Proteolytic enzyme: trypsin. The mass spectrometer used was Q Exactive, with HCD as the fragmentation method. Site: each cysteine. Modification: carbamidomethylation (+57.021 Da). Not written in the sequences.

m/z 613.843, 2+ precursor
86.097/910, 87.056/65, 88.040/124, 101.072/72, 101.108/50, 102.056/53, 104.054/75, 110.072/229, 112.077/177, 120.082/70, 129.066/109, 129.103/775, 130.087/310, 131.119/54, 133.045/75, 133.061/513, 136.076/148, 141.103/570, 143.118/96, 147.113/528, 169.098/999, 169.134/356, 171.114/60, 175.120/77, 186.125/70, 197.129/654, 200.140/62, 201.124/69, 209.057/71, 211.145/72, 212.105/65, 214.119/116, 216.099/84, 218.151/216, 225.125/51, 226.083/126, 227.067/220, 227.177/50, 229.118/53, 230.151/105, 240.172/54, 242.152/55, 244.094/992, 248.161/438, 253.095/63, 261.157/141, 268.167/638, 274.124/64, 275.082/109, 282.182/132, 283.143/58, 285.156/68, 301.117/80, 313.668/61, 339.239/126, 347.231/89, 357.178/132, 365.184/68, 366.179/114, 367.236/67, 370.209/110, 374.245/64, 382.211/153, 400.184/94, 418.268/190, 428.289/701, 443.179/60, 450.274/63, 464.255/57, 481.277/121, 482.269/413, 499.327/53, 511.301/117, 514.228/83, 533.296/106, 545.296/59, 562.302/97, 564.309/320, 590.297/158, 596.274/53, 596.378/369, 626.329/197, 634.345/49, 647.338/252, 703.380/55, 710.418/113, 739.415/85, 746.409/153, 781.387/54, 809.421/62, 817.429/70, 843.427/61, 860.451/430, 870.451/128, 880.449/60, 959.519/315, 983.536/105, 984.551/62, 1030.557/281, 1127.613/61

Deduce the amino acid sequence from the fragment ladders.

The uncharged mass of the precursor at m/z 613.843 (2+) is 1225.671 Da.

The y series is read from the C-terminus and starts from water plus a proton (19.018):
y1 147.113: +128.095 = K
y2 248.161: +101.048 = T
y3 347.231: +99.070 = V
y4 418.268: +71.037 = A
y5 533.296: +115.028 = D
y6 647.338: +114.042 = N
y7 746.409: +99.071 = V
y8 860.451: +114.042 = N
y9 959.519: +99.068 = V
y10 1030.557: +71.038 = A
y11 1127.613: +97.056 = P
MH+ minus the last y ion: 99.07 = V

b ladder, read from the N-terminal end, beginning with a proton (1.007):
b2 197.129: +196.122 = a mass that would fit P + V
b3 268.167: +71.038 = A
b4 367.236: +99.069 = V
b5 481.277: +114.041 = N
b(n) 809.421: +328.144 = an unassigned stretch
b(n) 880.449: +71.028 = A
Delta (MH+ - H2O - last b): 328.22 = an unassigned stretch

Assigned peptide VPAVNVNDAVTK, theoretical mass 1225.667 Da.

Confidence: very strong
Fragment ions: 129.103 is y1-H2O, 197.129 is b2, 268.167 is b3, 147.113 is y1, 248.161 is y2, 860.451 is y8, 169.134 is a2, 564.309 is y11^2, 959.519 is y9, 130.087 is y1-NH3, 1030.557 is y10, 647.338 is y6, 418.268 is y4, 746.409 is y7, 382.211 is internal-PAVN, 339.239 is a4, 88.040 is imm D, 481.277 is b5, 533.296 is y5, 230.151 is y2-H2O, 400.184 is internal-VNDA, 347.231 is y3, 301.117 is internal-NDA, 285.156 is internal-AVN, 367.236 is b4, 87.056 is imm N, 809.421 is b8, 843.427 is y8-NH3, 1127.613 is y11, 880.449 is b9, 464.255 is b5-NH3, 240.172 is a3, 101.108 is imm K
Looks chimeric with: DQLCNPAPLAK (2+), giving 218.151 is y2, 244.094 is b2, 357.178 is b3, 428.289 is y4, 499.327 is y5, 596.378 is y6, 710.418 is y7, 870.451 is y8, 983.536 is y9